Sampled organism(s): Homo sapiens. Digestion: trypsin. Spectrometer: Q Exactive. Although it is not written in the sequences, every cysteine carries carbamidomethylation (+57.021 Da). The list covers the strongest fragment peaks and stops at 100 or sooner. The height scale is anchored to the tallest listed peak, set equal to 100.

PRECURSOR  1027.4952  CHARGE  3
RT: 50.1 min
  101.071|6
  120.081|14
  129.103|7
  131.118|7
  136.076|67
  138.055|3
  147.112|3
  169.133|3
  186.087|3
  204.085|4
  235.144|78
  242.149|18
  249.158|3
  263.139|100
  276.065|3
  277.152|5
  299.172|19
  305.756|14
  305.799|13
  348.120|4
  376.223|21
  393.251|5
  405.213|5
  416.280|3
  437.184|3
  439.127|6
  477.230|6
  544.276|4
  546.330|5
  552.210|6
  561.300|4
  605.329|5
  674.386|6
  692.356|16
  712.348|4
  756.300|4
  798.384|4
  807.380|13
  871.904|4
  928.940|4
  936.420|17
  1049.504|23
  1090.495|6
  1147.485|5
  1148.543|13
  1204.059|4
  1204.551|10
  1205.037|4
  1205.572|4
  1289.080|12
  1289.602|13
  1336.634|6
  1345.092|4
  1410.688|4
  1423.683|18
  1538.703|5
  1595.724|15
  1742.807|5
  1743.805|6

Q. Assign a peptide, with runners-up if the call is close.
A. VYLQGLIDCYLFGN[Deamidated]SSTVLEDSKSNEK
Confidence: confident

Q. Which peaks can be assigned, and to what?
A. imm(Q) (101.071); imm(F) (120.081); y1-H2O (129.103); imm(Y) (136.076); y1 (147.112); int. QG (186.087); a2 (235.144); int. LQ (242.149); int. YL-CO (249.158); b2 (263.139); int. DC (276.065); int. YL (277.152); int. LQG (299.172); b3 (376.223); int. YLQ (405.213); int. CYL (437.184); int. DCY (439.127); y4 (477.230); b5-NH3 (544.276); int. IDCY (552.210); b5 (561.300); y5 (605.329); b6 (674.386); y6 (692.356); y13(2+) (712.348); y7 (807.380); y16(2+) (871.904); y8 (936.420); y9 (1049.504); y21(2+) (1204.059); y21(2+) 13C (1204.551); y13 (1423.683); y14 (1538.703); y15 (1595.724); y16 (1742.807); y16 13C (1743.805)

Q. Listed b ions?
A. b2, b3, b5 and b6.